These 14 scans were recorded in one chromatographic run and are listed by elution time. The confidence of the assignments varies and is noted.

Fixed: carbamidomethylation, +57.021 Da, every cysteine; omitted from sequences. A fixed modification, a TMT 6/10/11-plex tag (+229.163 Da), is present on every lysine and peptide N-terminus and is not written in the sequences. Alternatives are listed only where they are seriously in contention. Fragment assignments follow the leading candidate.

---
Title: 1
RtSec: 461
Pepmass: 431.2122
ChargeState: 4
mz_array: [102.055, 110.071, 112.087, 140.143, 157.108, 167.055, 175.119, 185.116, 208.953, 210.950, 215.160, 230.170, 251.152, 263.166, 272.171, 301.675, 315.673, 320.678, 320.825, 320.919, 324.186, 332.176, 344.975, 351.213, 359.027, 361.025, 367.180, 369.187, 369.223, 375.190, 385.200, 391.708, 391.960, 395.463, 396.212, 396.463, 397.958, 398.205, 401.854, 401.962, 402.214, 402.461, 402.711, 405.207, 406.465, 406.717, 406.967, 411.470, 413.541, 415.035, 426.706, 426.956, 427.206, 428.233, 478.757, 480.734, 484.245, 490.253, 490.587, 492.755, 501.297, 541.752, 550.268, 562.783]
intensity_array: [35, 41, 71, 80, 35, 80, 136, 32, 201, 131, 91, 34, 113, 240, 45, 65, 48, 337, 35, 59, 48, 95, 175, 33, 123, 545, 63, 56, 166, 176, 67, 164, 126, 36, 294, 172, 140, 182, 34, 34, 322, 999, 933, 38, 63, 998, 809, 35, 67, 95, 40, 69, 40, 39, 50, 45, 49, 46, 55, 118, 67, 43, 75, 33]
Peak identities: y_1 at 175.119 | y_2 at 272.171 | y_3 at 369.223 | y_3++ at 185.116 | y_4++ at 263.166 | y_5++ at 320.678 | y_6++ at 385.200 | b_2 at 501.297 | b_2++ at 251.152 | b_3++ at 315.673 | y_1-H2O at 157.108 | y_3-H2O at 351.213 | b_5-H3PO4++ at 428.233 | b_6-H3PO4++ at 492.755 | b_7-H3PO4++ at 550.268 | p-H3PO4++++ at 406.717 | p-H2O++++ at 426.706 | p-NH3++++ at 426.956 | int. DRP at 369.187 | imm. E at 102.055 | imm. R-NH3 at 112.087 | cleaved tag at 230.170 | p-H3PO4++++ iso1 at 406.967 | p-NH3++++ iso1 at 427.206
Candidate sequences: {"RDES(ph)REDRPPR": 0.99}
Mods: phosphorylation on S4 | Chemical formula: C63[13C]4H114N24[15N]O26P | Mass error: -0.7 ppm | Cleavages seen: 8 of 10

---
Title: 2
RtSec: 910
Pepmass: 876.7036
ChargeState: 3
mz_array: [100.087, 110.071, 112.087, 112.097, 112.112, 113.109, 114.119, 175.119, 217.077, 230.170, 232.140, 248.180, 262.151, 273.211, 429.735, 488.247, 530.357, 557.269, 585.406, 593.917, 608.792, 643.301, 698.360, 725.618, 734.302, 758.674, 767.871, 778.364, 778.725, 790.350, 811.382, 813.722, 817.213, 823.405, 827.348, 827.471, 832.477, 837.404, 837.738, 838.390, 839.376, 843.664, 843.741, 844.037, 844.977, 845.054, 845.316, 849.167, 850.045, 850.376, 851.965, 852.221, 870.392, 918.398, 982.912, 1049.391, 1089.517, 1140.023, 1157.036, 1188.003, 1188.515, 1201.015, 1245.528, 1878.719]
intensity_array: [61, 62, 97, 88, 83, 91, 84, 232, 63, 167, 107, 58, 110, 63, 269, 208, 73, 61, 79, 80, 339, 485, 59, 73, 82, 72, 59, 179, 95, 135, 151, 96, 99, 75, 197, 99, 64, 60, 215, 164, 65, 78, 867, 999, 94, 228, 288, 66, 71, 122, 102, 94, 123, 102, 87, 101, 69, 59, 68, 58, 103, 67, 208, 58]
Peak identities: y_1 at 175.119 | y_2 at 232.140 | y_9 at 1049.391 | y_11 at 1245.528 | b_6++ at 429.735 | b_9++ at 608.792 | b_12++ at 790.350 | b_10-H3PO4++ at 643.301 | a_1 at 273.211 | p-H3PO4+++ at 844.037 | imm. R-NH3 at 112.087 | cleaved tag at 230.170
Candidate sequences: {"AQRASDNEDS(ph)PVEADEDEEGR": 0.90}
Mods: phosphorylation on S10 | Chemical formula: C97[13C]4H160N30[15N]O49P | Mass error: +2.5 ppm | Cleavages seen: 6 of 20

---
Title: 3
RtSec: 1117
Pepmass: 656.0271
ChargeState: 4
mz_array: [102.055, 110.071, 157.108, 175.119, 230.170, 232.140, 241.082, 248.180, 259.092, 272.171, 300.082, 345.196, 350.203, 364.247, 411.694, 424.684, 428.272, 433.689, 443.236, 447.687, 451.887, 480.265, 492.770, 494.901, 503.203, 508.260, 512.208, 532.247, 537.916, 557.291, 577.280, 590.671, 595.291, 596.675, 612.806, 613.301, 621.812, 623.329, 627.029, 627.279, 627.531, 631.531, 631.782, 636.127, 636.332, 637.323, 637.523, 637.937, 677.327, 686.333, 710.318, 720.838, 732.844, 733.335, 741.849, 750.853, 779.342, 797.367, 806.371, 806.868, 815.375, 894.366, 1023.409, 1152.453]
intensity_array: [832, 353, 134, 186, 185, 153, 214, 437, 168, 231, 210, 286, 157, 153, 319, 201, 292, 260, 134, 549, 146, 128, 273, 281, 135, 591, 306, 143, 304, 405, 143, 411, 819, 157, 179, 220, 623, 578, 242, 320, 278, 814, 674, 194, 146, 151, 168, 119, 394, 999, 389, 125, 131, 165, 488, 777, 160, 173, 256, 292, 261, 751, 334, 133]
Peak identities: y_1 at 175.119 | y_2 at 272.171 | y_3 at 428.272 | y_5++ at 350.203 | y_7++ at 443.236 | y_8++ at 492.770 | y_9++ at 557.291 | y_10++ at 621.812 | y_11++ at 686.333 | y_12++ at 750.853 | y_13++ at 815.375 | b_1 at 345.196 | b_2 at 508.260 | b_3 at 595.291 | b_4 at 710.318 | y_1-H2O at 157.108 | y_10-H2O++ at 612.806 | y_10-NH3++ at 613.301 | y_11-H2O++ at 677.327 | y_12-H2O++ at 741.849 | y_13-H2O++ at 806.371 | y_13-NH3++ at 806.868 | b_3-H2O at 577.280 | b_5-H3PO4 at 779.342 | b_6-H3PO4 at 894.366 | b_7-H3PO4 at 1023.409 | b_8-H3PO4 at 1152.453 | a_2 at 480.265 | p-H3PO4++++ at 631.531 | int. EE-H2O at 241.082 | int. EE at 259.092 | imm. E at 102.055 | cleaved tag at 230.170 | p-H3PO4++++ iso1 at 631.782
Candidate sequences: {"DYSDS(ph)DEEEEEVGERDRPR": 0.99}
Mods: phosphorylation on S5 | Chemical formula: C99[13C]4H159N29[15N]O48P | Mass error: +1.1 ppm | Cleavages seen: 15 of 18

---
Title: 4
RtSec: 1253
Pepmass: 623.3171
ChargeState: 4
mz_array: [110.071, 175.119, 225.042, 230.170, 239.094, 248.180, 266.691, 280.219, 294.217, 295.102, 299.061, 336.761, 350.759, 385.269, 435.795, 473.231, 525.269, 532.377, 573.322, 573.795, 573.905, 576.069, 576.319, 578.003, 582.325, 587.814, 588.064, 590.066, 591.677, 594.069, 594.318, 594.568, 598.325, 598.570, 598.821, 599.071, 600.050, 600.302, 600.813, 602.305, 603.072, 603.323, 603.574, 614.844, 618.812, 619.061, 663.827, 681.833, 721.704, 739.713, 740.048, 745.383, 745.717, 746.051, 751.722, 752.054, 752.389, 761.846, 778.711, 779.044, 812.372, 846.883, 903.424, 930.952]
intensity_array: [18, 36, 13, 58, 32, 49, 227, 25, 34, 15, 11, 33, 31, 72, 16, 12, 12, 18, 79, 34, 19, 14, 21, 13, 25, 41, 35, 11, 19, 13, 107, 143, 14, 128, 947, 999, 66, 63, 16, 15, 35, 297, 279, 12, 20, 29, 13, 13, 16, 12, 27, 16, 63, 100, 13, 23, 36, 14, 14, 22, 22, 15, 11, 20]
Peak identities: y_1 at 175.119 | y_2 at 532.377 | y_2++ at 266.691 | y_7++ at 525.269 | y_8++ at 573.795 | y_10++ at 681.833 | y_11++ at 761.846 | y_12++ at 812.372 | b_1++ at 294.217 | b_2++ at 350.759 | y_13-H3PO4++ at 846.883 | y_14-H3PO4++ at 903.424 | b_3-H3PO4++ at 385.269 | b_4-H3PO4++ at 435.795 | b_6-H3PO4++ at 573.322 | b_7-H2O++ at 663.827 | b_13-H3PO4++ at 930.952 | p-H3PO4++++ at 598.821 | p-H2O++++ at 618.812 | p-NH3++++ at 619.061 | cleaved tag at 230.170 | p-H3PO4++++ iso1 at 599.071
Candidate sequences: {"KLS(ph)TCDTPGQGCDKR": 0.98}
Mods: phosphorylation on S3 | Chemical formula: C91[13C]12H176N26[15N]3O35PS2 | Mass error: +0.7 ppm | Cleavages seen: 9 of 14

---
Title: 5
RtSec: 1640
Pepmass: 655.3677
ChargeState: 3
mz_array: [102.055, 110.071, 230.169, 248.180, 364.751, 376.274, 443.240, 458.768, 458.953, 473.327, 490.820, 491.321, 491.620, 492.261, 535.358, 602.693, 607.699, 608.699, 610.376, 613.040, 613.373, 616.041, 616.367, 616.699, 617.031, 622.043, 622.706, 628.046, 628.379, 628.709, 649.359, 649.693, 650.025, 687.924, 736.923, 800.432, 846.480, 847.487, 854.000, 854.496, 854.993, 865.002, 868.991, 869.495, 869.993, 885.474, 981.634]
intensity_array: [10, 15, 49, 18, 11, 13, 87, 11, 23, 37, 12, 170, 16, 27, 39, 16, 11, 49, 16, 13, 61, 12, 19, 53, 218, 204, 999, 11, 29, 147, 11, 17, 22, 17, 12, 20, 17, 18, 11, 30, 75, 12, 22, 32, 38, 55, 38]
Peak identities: y_1 at 376.274 | y_2 at 473.327 | y_4++ at 364.751 | y_7 at 981.634 | y_7++ at 491.321 | y_11++ at 736.923 | b_2 at 492.261 | y_11-H3PO4++ at 687.924 | b_6-H3PO4 at 885.474 | b_6-H3PO4++ at 443.240 | p-H3PO4+++ at 622.706 | p-H2O+++ at 649.359 | p-NH3+++ at 649.693 | cleaved tag at 230.169 | p-NH3+++ iso1 at 650.025
Candidate sequences: {"FDRPAS(ph)PGVVRPK": 0.90}
Mods: phosphorylation on S6 | Chemical formula: C80[13C]8H145N22[15N]2O24P | Mass error: +0.1 ppm | Cleavages seen: 5 of 12

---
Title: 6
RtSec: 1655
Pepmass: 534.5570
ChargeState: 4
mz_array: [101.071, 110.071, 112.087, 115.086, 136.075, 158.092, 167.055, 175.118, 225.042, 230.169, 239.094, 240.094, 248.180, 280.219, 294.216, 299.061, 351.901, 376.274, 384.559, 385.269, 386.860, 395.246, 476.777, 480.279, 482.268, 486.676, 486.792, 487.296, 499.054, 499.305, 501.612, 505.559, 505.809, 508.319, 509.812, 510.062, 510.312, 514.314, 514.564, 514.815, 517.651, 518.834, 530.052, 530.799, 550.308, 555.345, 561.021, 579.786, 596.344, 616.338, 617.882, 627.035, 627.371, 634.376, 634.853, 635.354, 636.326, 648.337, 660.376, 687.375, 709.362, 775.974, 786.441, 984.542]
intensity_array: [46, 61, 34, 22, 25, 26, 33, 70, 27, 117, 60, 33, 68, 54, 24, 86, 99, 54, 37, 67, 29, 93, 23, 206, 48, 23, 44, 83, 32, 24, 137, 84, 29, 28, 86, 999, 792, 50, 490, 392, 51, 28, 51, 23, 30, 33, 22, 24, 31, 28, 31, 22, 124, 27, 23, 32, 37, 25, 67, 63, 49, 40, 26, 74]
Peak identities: y_1 at 175.118 | y_4 at 487.296 | y_5 at 616.338 | y_6 at 687.375 | y_7 at 786.441 | y_9 at 984.542 | y_11++ at 634.853 | b_1++ at 294.216 | b_5+++ at 384.559 | b_10+++ at 550.308 | y_1-NH3 at 158.092 | b_3-H3PO4++ at 385.269 | b_10-H3PO4++ at 775.974 | p-H3PO4++++ at 510.062 | p-H2O++++ at 530.052 | imm. Q at 101.071 | imm. R-NH3 at 112.087 | cleaved tag at 230.169 | p-H3PO4++++ iso1 at 510.312 | y_11++ iso1 at 635.354
Candidate sequences: {"KLS(ph)QRPTVAELQAR": 0.98}
Mods: phosphorylation on S3 | Chemical formula: C84[13C]8H162N25[15N]2O28P | Mass error: -1.9 ppm | Cleavages seen: 8 of 13

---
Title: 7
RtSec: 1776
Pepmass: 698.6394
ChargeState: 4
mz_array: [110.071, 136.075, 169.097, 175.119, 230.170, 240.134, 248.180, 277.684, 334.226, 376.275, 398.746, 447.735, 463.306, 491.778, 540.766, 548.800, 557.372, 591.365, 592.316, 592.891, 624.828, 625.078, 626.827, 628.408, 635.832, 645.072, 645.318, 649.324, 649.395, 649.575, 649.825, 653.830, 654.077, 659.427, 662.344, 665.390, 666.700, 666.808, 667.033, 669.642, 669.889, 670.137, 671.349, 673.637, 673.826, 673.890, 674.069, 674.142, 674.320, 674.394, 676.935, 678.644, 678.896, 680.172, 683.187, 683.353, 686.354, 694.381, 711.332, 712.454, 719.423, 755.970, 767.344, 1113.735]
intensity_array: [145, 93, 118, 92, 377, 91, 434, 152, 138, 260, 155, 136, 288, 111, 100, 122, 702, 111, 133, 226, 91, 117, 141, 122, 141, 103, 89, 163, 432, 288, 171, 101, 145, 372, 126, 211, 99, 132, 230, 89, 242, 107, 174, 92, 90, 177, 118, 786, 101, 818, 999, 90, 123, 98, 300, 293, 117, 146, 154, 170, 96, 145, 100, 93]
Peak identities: y_1 at 376.275 | y_2 at 463.306 | y_4 at 659.427 | y_6 at 1113.735 | y_6++ at 557.372 | y_7++ at 592.891 | y_8++ at 628.408 | y_9++ at 676.935 | y_10++ at 712.454 | y_11++ at 755.970 | b_5++ at 447.735 | b_7++ at 540.766 | b_3-H3PO4++ at 277.684 | b_4-H3PO4++ at 334.226 | b_5-H3PO4++ at 398.746 | b_7-H3PO4++ at 491.778 | b_8-H3PO4++ at 548.800 | b_9-H3PO4++ at 592.316 | b_10-H3PO4++ at 635.832 | b_11-H3PO4++ at 671.349 | b_11-H2O++ at 711.332 | p-H3PO4++++ at 674.142 | p-NH3++++ at 694.381 | int. AP at 169.097 | int. APA at 240.134 | cleaved tag at 230.170 | p-H3PO4++++ iso1 at 674.394
Candidate sequences: {"RVS(ph)LEGENSSAPAAPKPVSK": 0.99}
Mods: phosphorylation on S3 | Chemical formula: C110[13C]12H207N29[15N]3O39P | Mass error: +1.3 ppm | Cleavages seen: 11 of 19

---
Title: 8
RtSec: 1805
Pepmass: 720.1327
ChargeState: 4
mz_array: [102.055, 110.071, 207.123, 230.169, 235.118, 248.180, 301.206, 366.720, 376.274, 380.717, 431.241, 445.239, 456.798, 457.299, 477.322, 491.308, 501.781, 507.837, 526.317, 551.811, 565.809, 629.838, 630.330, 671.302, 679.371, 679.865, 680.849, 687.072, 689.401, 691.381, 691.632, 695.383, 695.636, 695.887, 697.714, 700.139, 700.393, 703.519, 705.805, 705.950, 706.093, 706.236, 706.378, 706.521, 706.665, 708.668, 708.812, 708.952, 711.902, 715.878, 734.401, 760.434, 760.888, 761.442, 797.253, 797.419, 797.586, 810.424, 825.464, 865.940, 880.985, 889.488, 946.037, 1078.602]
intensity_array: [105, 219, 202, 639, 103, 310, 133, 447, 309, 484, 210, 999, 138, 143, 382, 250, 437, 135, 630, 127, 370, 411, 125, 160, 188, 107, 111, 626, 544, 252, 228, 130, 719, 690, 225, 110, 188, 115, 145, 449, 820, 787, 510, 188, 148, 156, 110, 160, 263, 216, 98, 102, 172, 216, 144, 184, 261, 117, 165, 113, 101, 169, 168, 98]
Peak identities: y_1 at 376.274 | y_2 at 477.322 | y_4 at 689.401 | y_9++ at 760.888 | y_10++ at 810.424 | b_1 at 301.206 | b_3 at 526.317 | b_5 at 760.434 | b_5++ at 380.717 | b_6++ at 445.239 | b_7++ at 501.781 | b_8++ at 565.809 | b_9++ at 629.838 | b_10++ at 679.371 | y_9-H3PO4++ at 711.902 | y_10-H3PO4++ at 761.442 | y_11-H3PO4++ at 825.464 | y_11-NH3++ at 865.940 | y_13-H3PO4++ at 946.037 | p-H3PO4++++ at 695.636 | p-NH3++++ at 715.878 | int. PH-CO at 207.123 | int. PH at 235.118 | imm. E at 102.055 | imm. H at 110.071 | cleaved tag at 230.169 | p-H3PO4++++ iso1 at 695.887
Candidate sequences: {"APQPHELQQVYSKGS(ph)PDTK": 0.90, "APQPHELQQVYS(ph)KGSPDTK": 0.05}
The doubt is over which residue is modified.
Mods: phosphorylation on S15 | Chemical formula: C116[13C]12H205N29[15N]3O40P | Mass error: -0.9 ppm | Cleavages seen: 11 of 18

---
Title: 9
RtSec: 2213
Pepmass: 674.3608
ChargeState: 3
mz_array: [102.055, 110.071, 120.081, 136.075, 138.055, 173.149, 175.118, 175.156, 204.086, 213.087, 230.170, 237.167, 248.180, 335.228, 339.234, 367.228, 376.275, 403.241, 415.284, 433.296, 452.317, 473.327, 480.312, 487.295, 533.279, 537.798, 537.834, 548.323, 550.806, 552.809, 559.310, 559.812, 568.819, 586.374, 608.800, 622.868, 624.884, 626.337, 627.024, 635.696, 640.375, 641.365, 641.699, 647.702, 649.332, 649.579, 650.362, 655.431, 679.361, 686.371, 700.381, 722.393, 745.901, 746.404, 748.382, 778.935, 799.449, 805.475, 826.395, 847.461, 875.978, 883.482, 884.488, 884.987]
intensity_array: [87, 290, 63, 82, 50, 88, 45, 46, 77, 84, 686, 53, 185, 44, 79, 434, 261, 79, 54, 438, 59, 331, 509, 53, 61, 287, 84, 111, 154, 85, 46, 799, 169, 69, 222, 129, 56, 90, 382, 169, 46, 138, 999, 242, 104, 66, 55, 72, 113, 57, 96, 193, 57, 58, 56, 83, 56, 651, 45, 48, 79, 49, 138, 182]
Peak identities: y_1 at 376.275 | y_2 at 433.296 | y_3 at 548.323 | y_4 at 679.361 | y_8++ at 608.800 | b_1 at 367.228 | b_2 at 480.312 | b_5 at 805.475 | b_5++ at 403.241 | b_7++ at 537.834 | y_2-H2O at 415.284 | y_5-H3PO4 at 748.382 | y_8-H3PO4++ at 559.812 | y_11-H3PO4++ at 722.393 | y_12-H3PO4++ at 778.935 | b_9-H3PO4++ at 622.868 | b_11-H3PO4++ at 745.901 | a_1 at 339.234 | a_2 at 452.317 | p-H3PO4+++ at 641.699 | imm. H at 110.071 | cleaved tag at 230.170 | b_11-H3PO4++ iso1 at 746.404
Candidate sequences: {"HLPIDLRTS(ph)MDGK": 0.90, "HLPIDLRT(ph)SMDGK": 0.10}
The doubt is over which residue is modified.
Mods: phosphorylation on S9 | Chemical formula: C79[13C]8H148N21[15N]2O27PS | Mass error: +1.2 ppm | Cleavages seen: 8 of 12

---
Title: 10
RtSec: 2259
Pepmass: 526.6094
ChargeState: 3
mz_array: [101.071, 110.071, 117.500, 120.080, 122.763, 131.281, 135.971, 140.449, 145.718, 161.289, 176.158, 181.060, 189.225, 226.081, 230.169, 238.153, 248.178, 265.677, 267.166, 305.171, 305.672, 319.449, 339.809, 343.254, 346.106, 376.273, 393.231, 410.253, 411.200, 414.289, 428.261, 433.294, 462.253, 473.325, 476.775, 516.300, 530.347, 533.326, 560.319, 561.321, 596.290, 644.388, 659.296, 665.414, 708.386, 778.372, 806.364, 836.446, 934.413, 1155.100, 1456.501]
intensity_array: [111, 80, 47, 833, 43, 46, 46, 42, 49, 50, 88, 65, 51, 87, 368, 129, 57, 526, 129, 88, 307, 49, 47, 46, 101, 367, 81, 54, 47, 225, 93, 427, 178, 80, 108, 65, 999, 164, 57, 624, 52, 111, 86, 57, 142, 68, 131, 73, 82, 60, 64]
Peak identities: y_1 at 376.273 | y_2 at 433.294 | y_3 at 530.347 | y_3++ at 265.677 | y_4 at 644.388 | b_1 at 393.231 | b_3 at 659.296 | b_4 at 806.364 | b_5 at 934.413 | b_2-H3PO4 at 462.253 | b_3-H3PO4 at 561.321 | b_4-H3PO4 at 708.386 | b_5-H3PO4 at 836.446 | a_4 at 778.372 | imm. Q at 101.071 | imm. F at 120.080 | cleaved tag at 230.169
Candidate sequences: {"YS(ph)VFQNPGK": 0.99}
Mods: phosphorylation on S2 | Chemical formula: C64[13C]8H111N14[15N]2O21P | Mass error: +0.5 ppm | Cleavages seen: 7 of 8

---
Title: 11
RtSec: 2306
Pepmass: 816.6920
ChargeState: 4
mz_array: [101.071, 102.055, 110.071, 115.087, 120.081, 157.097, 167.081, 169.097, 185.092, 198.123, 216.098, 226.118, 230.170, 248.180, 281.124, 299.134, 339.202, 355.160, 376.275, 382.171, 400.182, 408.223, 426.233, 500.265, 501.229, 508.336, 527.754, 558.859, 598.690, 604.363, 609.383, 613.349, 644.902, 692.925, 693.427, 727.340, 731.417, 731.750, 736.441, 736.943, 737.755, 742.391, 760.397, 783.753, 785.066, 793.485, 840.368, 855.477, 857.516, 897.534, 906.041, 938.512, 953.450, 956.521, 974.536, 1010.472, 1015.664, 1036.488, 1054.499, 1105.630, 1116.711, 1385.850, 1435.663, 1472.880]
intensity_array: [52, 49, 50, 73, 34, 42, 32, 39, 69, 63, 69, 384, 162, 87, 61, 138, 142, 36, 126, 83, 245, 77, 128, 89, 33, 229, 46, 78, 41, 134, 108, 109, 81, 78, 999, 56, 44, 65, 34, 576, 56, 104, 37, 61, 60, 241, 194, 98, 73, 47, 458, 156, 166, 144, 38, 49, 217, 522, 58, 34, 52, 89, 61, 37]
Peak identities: y_1 at 376.275 | y_5 at 1015.664 | y_5++ at 508.336 | y_6 at 1116.711 | y_6++ at 558.859 | y_7++ at 609.383 | y_8++ at 644.902 | y_9 at 1385.850 | y_9++ at 693.427 | y_10 at 1472.880 | y_10++ at 736.943 | y_11++ at 793.485 | y_12++ at 857.516 | y_13++ at 906.041 | y_13+++ at 604.363 | y_17++ at 1105.630 | b_5 at 840.368 | b_6 at 953.450 | b_7 at 1054.499 | y_13-NH3++ at 897.534 | b_3-H3PO4 at 500.265 | b_4-H3PO4 at 613.349 | b_5-H3PO4 at 742.391 | b_6-H3PO4 at 855.477 | b_7-H3PO4 at 956.521 | b_7-H2O at 1036.488 | b_11-H2O at 1435.663 | int. PS-CO at 157.097 | int. PS-H2O at 167.081 | int. PA at 169.097 | int. PS at 185.092 | int. PQ-CO at 198.123 | int. NT at 216.098 | int. PQ at 226.118 | int. PSN-H2O at 281.124 | int. PSN at 299.134 | int. PQL at 339.202 | int. TPSN at 400.182 | int. PQLS at 426.233 | imm. Q at 101.071 | imm. E at 102.055 | cleaved tag at 230.170
Candidate sequences: {"SNS(ph)LELTPSNTPQLSPATTPANKK": 0.55, "S(ph)NSLELTPSNTPQLSPATTPANKK": 0.40}
The doubt is over which residue is modified.

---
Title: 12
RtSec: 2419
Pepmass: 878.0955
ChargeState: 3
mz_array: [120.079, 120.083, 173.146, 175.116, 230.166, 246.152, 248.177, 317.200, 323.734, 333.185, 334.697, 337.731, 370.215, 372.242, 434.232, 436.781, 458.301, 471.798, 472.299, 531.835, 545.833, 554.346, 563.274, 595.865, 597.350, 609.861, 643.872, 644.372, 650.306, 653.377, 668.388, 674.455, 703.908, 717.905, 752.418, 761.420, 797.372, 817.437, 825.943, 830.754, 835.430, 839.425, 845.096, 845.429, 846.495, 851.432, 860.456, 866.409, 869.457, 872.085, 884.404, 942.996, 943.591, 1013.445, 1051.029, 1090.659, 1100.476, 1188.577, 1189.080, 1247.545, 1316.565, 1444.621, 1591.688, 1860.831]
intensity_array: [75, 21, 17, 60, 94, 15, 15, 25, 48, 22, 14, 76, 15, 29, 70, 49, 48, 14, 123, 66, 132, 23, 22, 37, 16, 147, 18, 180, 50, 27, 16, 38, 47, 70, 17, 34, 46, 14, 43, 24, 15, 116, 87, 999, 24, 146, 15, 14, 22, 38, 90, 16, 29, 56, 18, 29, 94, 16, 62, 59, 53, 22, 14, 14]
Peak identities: y_1 at 175.116 | y_2 at 246.152 | y_3 at 333.185 | y_4 at 434.232 | y_5 at 563.274 | y_6 at 650.306 | y_7 at 797.372 | y_8 at 884.404 | y_9 at 1013.445 | y_10 at 1100.476 | y_11 at 1247.545 | b_1 at 317.200 | b_2 at 674.455 | b_2++ at 337.731 | b_4++ at 436.781 | b_5 at 943.591 | b_5++ at 472.299 | b_6 at 1090.659 | b_6++ at 545.833 | b_7++ at 609.861 | y_12-H3PO4 at 1316.565 | y_13-H3PO4 at 1444.621 | y_14-H3PO4 at 1591.688 | y_17-H3PO4 at 1860.831 | b_8-H3PO4++ at 644.372 | b_9-H3PO4++ at 717.905 | b_10-H3PO4++ at 761.420 | b_11-H3PO4++ at 825.943 | b_12-H3PO4++ at 869.457 | b_13-H3PO4++ at 942.996 | b_15-H3PO4++ at 1051.029 | p-H3PO4+++ at 845.429 | p-H2O+++ at 872.085 | imm. F at 120.079 | cleaved tag at 230.166
Candidate sequences: {"SKPTAFQS(ph)FSESFSETSAR": 0.99}
Mods: phosphorylation on S8 | Chemical formula: C107[13C]8H177N26[15N]2O40P | Mass error: +0.9 ppm | Cleavages seen: 17 of 18

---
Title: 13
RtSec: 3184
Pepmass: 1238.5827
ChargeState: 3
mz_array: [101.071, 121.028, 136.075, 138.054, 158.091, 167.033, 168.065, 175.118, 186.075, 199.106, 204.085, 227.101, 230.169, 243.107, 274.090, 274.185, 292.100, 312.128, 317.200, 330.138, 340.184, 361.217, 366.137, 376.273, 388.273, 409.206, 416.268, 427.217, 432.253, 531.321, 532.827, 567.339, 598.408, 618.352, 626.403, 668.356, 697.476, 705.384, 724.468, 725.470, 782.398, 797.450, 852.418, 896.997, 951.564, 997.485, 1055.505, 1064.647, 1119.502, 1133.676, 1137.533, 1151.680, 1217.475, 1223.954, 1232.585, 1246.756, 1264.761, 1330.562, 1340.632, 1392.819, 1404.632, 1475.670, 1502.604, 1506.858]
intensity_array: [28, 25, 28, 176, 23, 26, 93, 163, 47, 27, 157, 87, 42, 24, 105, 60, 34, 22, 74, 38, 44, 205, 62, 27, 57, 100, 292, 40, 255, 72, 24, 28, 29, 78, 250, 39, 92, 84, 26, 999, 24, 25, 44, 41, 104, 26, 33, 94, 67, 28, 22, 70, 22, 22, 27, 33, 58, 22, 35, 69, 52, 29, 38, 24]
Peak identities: y_1 at 175.118 | y_2 at 274.185 | y_3 at 361.217 | y_4 at 432.253 | y_5 at 531.321 | y_6 at 618.352 | y_7 at 705.384 | y_8 at 852.418 | b_1 at 317.200 | b_2 at 416.268 | b_4 at 626.403 | b_5 at 725.470 | b_7 at 951.564 | b_8 at 1064.647 | b_9 at 1151.680 | b_10 at 1264.761 | b_11 at 1392.819 | b_12 at 1506.858 | y_1-NH3 at 158.091 | y_11-H3PO4 at 1217.475 | y_12-H3PO4 at 1330.562 | y_14-H3PO4 at 1502.604 | b_9-H2O at 1133.676 | b_10-H2O at 1246.756 | a_2 at 388.273 | a_4 at 598.408 | a_5 at 697.476 | int. PE-CO at 199.106 | int. PE at 227.101 | int. QN at 243.107 | int. QNS-H2O at 312.128 | int. QNS at 330.138 | int. PEL at 340.184 | int. PELS at 427.217 | int. PELSLQ at 668.356 | imm. Q at 101.071 | imm. Y at 136.075 | cleaved tag at 230.169
Candidate sequences: {"SVPLVPELSLQNSQASYAGDLS(ph)S(ph)EM(ox)SSVASVR": 0.98}
Mods: phosphorylation on S22, phosphorylation on S23 and oxidation on M25 | Chemical formula: C148[13C]4H252N39[15N]O61P2S | Mass error: +3.1 ppm | Cleavages seen: 18 of 31

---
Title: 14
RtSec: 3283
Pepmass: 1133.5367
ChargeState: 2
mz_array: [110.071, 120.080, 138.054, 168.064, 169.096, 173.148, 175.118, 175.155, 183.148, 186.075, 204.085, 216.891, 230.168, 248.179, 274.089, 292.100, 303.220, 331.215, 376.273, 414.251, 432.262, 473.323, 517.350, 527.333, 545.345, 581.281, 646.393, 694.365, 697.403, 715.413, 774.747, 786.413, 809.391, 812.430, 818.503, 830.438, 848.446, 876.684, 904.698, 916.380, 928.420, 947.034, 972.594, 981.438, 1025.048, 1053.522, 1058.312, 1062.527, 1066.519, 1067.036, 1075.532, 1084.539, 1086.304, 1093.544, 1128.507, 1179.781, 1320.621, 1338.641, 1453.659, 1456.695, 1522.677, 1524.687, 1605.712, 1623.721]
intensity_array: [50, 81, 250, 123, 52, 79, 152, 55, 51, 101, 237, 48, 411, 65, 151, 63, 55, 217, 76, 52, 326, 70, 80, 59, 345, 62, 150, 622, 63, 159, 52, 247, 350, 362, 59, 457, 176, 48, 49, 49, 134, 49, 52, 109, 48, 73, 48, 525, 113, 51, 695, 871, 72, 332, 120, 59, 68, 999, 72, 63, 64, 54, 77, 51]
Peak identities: y_1 at 175.118 | y_5 at 581.281 | y_6 at 694.365 | y_7 at 809.391 | y_9 at 981.438 | y_10 at 1128.507 | y_12 at 1338.641 | y_13 at 1453.659 | b_1 at 331.215 | b_2 at 432.262 | b_3 at 545.345 | b_4 at 646.393 | b_6 at 928.420 | y_12-H2O at 1320.621 | y_14-H3PO4 at 1522.677 | y_15-H3PO4 at 1623.721 | b_2-H2O at 414.251 | b_3-H2O at 527.333 | b_5-H3PO4 at 715.413 | b_6-H3PO4 at 830.438 | a_1 at 303.220 | a_3 at 517.350 | p-H3PO4++ at 1084.539 | imm. F at 120.080 | cleaved tag at 230.168
Candidate sequences: {"TTLTS(ph)DPIFGDDLGAFMR": 0.99}
Mods: phosphorylation on S5 | Chemical formula: C94[13C]4H154N22[15N]O34PS | Mass error: -0.1 ppm | Cleavages seen: 12 of 17

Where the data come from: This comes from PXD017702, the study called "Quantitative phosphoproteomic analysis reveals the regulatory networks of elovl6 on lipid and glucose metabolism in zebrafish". The analysed material came from Danio rerio. Liver lysis in 8 M urea, trypsin digestion, TMT labelling and pooling, high-pH reverse-phase fractionation into 6 fractions, IMAC phosphopeptide enrichment; nanoLC (EASY-nLC 1000) Q Exactive Plus DDA, HCD. Conditions of this sample: material: liver; extract: IMAC phosphopeptide enrichment; tmt mix: wild type and elovl6 knockout livers. The proteins had been digested by trypsin. Instrument: Q Exactive Plus (fragmentation by HCD).